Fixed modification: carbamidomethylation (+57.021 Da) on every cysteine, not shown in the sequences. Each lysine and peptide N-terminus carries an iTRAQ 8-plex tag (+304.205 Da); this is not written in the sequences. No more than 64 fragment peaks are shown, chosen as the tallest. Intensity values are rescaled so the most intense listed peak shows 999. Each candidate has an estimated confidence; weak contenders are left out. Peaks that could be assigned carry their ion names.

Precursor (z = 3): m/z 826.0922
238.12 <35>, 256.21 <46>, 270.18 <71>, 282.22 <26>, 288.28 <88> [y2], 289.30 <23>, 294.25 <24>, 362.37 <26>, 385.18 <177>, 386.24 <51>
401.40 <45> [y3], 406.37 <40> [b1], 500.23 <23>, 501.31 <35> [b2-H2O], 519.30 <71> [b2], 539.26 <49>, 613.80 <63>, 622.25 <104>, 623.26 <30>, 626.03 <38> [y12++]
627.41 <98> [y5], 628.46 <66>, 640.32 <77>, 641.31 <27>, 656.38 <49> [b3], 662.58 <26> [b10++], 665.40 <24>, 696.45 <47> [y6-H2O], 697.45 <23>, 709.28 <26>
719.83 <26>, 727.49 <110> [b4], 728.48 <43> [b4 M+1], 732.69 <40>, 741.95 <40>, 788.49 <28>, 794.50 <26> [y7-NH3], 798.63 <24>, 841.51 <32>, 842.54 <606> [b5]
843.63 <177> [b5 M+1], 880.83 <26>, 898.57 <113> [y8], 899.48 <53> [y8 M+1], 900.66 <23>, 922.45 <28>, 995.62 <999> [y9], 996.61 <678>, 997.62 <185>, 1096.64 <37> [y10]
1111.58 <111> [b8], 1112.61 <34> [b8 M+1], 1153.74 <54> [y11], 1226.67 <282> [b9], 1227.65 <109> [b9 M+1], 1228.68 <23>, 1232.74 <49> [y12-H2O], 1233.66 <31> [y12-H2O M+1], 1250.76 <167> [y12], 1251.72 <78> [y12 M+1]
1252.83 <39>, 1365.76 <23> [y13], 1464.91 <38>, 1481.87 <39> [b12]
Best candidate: TLHADPGDDPGTPSPSPEIIR [almost certain]
Intensity explained: 62%
Backbone bonds with an ion: 14 of 20
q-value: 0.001
Protein: Gem-interacting protein (Gmip, D3ZA46)
Residues: 646-666

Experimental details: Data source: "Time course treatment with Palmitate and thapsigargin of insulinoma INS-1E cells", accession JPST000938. The sample derives from Rattus rattus. The proteins had been digested by trypsin. Acquisition details: instrument LTQ Orbitrap Velos, fragmentation CID. Expect fragment mass errors of up to 0.5 m/z.